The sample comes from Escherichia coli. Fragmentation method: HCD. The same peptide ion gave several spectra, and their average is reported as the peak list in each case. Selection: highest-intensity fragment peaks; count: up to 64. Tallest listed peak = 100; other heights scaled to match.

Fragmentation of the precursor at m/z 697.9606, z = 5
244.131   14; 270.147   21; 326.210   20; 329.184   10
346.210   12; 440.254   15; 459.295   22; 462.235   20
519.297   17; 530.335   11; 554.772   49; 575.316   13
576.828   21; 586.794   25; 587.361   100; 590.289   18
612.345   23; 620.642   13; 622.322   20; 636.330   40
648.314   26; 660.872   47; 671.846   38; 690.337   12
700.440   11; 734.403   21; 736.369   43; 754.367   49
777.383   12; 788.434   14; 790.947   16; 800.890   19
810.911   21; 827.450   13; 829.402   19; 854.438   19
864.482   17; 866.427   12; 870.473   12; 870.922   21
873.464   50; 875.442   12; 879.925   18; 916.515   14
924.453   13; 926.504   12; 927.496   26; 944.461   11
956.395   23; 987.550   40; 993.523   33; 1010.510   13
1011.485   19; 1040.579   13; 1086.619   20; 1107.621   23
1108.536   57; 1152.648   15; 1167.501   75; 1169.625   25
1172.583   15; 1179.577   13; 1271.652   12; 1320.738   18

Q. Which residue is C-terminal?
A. K = lysine.

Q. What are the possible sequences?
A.
#1 KLFDRYYGEVAEEGTFLFPHVADTLGALQAK: 0.99

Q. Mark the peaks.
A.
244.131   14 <b4-NH3++>; 270.147   21 <none>; 326.210   20 <none>; 329.184   10 <y3-NH3>
346.210   12 <y3>; 440.254   15 <none>; 459.295   22 <y4>; 462.235   20 <none>
519.297   17 <none>; 530.335   11 <y5>; 554.772   49 <none>; 575.316   13 <none>
576.828   21 <none>; 586.794   25 <b9++>; 587.361   100 <y6>; 590.289   18 <none>
612.345   23 <y12++>; 620.642   13 <none>; 622.322   20 <none>; 636.330   40 <b10++>
648.314   26 <none>; 660.872   47 <y13++>; 671.846   38 <b11++>; 690.337   12 <none>
700.440   11 <y7>; 734.403   21 <y14++>; 736.369   43 <b12++>; 754.367   49 <none>
777.383   12 <none>; 788.434   14 <none>; 790.947   16 <y15++>; 800.890   19 <b13++>
810.911   21 <none>; 827.450   13 <none>; 829.402   19 <b14++>; 854.438   19 <none>
864.482   17 <y16++>; 866.427   12 <none>; 870.473   12 <none>; 870.922   21 <b15-H2O++>
873.464   50 <none>; 875.442   12 <none>; 879.925   18 <b15++>; 916.515   14 <y9>
924.453   13 <none>; 926.504   12 <none>; 927.496   26 <none>; 944.461   11 <b16-H2O++>
956.395   23 <none>; 987.550   40 <y10>; 993.523   33 <none>; 1010.510   13 <none>
1011.485   19 <none>; 1040.579   13 <none>; 1086.619   20 <y11>; 1107.621   23 <none>
1108.536   57 <none>; 1152.648   15 <none>; 1167.501   75 <none>; 1169.625   25 <none>
1172.583   15 <b9>; 1179.577   13 <none>; 1271.652   12 <b10>; 1320.738   18 <y13>

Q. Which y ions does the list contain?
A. y3, y4, y5, y6, y7, y9, y10, y11, y12, y13, y14, y15 and y16.

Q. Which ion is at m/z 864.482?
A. m/z 864.482 corresponds to y16++, i.e. the last 16 residues (FLFPHVADTLGALQAK), charge 2+.

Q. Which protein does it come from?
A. Phosphoglycolate phosphatase (gph, P32662), residues 96 to 126.